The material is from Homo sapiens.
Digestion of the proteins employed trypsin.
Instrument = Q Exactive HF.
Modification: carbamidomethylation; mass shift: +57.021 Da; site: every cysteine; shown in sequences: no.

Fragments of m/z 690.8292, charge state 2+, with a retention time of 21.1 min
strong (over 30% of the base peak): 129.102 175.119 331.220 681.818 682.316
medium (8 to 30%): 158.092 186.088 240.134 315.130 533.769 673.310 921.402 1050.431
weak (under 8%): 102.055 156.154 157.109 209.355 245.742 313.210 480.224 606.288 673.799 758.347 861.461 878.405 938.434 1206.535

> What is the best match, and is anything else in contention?
NAEKYAEEDRR
Confidence in the match: 99%

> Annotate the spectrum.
{"immonium E": 102.055, "y1-H2O": 157.109, "a2": 158.092, "y1": 175.119, "b2": 186.088, "y2-H2O": 313.210, "b3": 315.130, "y2": 331.220, "y8++": 533.769, "b5": 606.288, "precursor-H2O++": 681.818, "precursor-NH3++": 682.316, "y6-NH3": 758.347, "y7-NH3": 921.402, "y7": 938.434, "b9": 1050.431, "b10": 1206.535}

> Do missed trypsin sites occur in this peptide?
The missed-cleavage count is 2, with no cut after K4 and R10.

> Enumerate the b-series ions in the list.
b2, b3, b5, b9 and b10.

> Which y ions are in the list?
y1, y2, y7 and y8.